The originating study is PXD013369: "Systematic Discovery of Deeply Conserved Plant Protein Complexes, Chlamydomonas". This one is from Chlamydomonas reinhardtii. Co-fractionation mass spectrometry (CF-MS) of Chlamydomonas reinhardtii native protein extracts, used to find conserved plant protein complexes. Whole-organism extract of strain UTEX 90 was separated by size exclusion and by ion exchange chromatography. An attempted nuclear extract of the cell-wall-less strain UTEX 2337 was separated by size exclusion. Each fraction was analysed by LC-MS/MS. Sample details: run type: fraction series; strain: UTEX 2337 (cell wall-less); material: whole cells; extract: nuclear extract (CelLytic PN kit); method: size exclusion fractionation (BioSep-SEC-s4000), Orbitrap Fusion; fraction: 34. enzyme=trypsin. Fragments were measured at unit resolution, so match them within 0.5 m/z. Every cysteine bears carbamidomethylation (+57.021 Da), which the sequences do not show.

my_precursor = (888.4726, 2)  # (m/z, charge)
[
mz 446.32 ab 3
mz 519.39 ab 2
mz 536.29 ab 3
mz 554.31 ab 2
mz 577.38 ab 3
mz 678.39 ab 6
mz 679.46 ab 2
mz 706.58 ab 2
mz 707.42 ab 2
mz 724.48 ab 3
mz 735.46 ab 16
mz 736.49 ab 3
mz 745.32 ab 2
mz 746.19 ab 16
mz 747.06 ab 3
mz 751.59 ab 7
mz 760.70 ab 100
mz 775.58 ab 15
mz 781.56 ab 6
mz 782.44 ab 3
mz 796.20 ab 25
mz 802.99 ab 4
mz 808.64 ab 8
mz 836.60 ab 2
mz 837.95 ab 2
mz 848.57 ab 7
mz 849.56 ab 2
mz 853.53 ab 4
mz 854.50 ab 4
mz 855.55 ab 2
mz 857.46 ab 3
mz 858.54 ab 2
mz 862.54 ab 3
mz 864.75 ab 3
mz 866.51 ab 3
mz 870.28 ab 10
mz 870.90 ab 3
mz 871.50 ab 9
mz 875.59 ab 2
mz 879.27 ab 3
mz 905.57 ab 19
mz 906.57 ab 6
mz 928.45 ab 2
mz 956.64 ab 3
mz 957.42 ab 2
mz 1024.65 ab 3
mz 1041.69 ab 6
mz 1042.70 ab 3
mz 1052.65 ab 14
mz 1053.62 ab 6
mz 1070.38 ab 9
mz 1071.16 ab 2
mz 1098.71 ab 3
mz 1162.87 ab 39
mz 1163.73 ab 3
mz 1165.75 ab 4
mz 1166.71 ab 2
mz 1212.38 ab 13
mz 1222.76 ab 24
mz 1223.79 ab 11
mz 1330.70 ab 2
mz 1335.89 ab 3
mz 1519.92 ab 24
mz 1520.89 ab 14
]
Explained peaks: 446.32 [y4]; 536.29 [b6-H2O]; 554.31 [b6]; 577.38 [y5]; 678.39 [y6]; 679.46 [y6 M+1]; 706.58 [b8-H2O]; 724.48 [b8]; 735.46 [y7]; 736.49 [y7 M+1]; 760.70 [y15^2]; 796.20 [y16^2]; 848.57 [y8]; 849.56 [y8 M+1]; 853.53 [b9-H2O]; 854.50 [b9-NH3]; 855.55 [b9-NH3 M+1]; 905.57 [y9]; 906.57 [y9 M+1]; 928.45 [b10]; 1024.65 [b11-NH3]; 1041.69 [b11]; 1042.70 [b11 M+1]; 1052.65 [y10]; 1053.62 [y10 M+1]; 1098.71 [b12]; 1165.75 [y11]; 1166.71 [y11 M+1]; 1222.76 [y12]; 1223.79 [y12 M+1]; 1330.70 [b14]; 1335.89 [y13]; 1519.92 [y15]; 1520.89 [y15 M+1]
Peptide candidates: {"NAAPSIGLFGLGTMSIAR": "99%"}
Theoretical neutral mass: 1774.9400 Da
Precursor mass error: -5.3 ppm
Cleavages seen: 12 of 17
Source protein: Uncharacterized protein (CHLRE_02g081250v5, A0A2K3E0L8)
Protein positions: 345-362
Protein's organism: Chlamydomonas reinhardtii
Measured neutral mass: 1774.931 Da
Residues the ladder does not order: N1-A2, P4-S5, S15-R18